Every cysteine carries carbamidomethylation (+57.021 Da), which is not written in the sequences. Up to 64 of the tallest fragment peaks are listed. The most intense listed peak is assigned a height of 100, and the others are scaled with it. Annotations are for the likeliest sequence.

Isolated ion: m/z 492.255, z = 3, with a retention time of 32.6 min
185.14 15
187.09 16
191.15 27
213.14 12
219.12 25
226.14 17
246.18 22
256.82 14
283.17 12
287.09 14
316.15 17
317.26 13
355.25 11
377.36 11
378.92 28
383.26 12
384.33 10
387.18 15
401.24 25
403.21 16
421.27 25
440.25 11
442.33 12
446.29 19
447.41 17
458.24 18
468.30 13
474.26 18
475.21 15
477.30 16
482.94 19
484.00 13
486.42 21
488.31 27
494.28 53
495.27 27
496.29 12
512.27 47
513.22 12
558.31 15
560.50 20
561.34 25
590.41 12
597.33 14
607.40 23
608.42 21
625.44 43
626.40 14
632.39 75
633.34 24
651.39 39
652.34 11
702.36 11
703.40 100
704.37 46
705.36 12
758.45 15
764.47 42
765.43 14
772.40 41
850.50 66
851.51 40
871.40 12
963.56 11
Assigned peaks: y2 at 246.18; b4 at 287.09; y3 at 317.26; y4 at 446.29; parent-H2O^3+ at 486.42; b6-H2O at 494.28; b6 at 512.27; b6 M+1 at 513.22; y5 at 561.34; b7-H2O at 607.40; b7 at 625.44; b7 M+1 at 626.40; y6 at 632.39; y6 M+1 at 633.34; y7 at 703.40; y7 M+1 at 704.37; b8 at 772.40; y8 at 850.50; y8 M+1 at 851.51; y9 at 963.56
ID: TGAGPQIFAADEAVK
Confidence in the match: very high, 99%
Modifications: none
Calculated monoisotopic mass: 1473.7464 Da
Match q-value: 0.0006
Order not fixed by the main ion series: T1-G4, P5-Q6, V14-K15

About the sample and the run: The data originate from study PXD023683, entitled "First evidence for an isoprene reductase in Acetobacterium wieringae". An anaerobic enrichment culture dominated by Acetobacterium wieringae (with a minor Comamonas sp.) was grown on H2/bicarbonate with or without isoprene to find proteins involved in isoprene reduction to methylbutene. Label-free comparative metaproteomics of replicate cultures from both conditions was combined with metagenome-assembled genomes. Sample conditions: organism: enrichment culture (Acetobacterium wieringae and Comamonas sp.); material: cells; medium: H2/bicarbonate minimal medium; treatment: isoprene; time: 10 days. Proteins were digested with trypsin. The instrument in this experiment was Orbitrap Fusion Lumos; ions were fragmented by HCD. The fragment scans are low resolution (about ±0.5 m/z).